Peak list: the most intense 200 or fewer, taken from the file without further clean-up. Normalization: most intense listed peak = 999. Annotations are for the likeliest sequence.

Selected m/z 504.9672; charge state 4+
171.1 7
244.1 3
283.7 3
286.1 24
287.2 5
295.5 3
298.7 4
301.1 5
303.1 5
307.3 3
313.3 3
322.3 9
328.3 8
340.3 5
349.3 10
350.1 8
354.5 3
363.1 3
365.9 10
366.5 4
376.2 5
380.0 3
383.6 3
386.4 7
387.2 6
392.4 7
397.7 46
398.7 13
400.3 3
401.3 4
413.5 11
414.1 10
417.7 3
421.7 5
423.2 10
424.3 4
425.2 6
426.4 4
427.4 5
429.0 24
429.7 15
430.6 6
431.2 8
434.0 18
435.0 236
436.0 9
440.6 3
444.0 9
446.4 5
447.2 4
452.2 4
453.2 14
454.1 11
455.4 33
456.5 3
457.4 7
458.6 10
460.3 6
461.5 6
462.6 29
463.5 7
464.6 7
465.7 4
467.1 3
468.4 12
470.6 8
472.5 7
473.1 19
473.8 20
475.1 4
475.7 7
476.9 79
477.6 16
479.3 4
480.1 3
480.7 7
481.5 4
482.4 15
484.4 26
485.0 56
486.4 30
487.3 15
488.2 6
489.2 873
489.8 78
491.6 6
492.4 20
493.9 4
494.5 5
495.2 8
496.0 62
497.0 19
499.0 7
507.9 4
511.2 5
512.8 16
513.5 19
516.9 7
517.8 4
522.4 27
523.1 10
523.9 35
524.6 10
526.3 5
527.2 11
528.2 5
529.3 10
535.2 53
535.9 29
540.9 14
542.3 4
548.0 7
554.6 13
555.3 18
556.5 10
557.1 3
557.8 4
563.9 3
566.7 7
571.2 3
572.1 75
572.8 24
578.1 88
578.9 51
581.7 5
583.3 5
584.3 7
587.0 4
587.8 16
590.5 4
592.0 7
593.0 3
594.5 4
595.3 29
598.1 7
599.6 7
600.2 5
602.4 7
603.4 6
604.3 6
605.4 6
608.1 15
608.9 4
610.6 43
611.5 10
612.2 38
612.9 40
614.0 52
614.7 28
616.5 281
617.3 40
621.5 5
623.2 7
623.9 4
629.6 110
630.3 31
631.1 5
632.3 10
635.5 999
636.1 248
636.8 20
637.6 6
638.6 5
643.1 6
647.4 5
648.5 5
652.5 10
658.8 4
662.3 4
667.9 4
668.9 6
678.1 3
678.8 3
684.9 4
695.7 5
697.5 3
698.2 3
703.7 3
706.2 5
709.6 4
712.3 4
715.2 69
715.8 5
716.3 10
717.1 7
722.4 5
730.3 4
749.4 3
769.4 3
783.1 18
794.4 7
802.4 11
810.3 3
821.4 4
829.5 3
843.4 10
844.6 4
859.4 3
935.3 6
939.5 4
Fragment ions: 397.7 is y(6)^2, 455.4 is y(7)^2, 523.9 is y(8)^2, 578.1 is y(13)^3, 616.5 is y(14)^3, 635.5 is y(15)^3, 286.1 is b(3), 715.2 is b(6), 486.4 is b(8)^2, 612.2 is b(10)^2, 630.3 is y(5)-NH3, 435.0 is y(10)^3 or y(3)-H2O, 629.6 is y(15)-H2O^3 or y(15)-NH3^3, 631.1 is y(5)-NH3 isotope
Putative IDs:
1) IGDQWDKQHDM(ox)GHM(ox)MR - 0.50
2) IGDQWDKQHDM(ox)GHMM(ox)R - 0.45
The peaks do not settle the modification site.
Protein match: Fibronectin (FN1, P02751)
Organism: Homo sapiens

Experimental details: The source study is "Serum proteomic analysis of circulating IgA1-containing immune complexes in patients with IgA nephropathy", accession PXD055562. The sample is from Homo sapiens. Experimental condition: material: blood serum; extract: polymeric IgA1 fraction. enzyme=trypsin. Tandem mass spectra were obtained on LTQ Orbitrap Velos. MS2 resolution: low (0.5 m/z tolerance).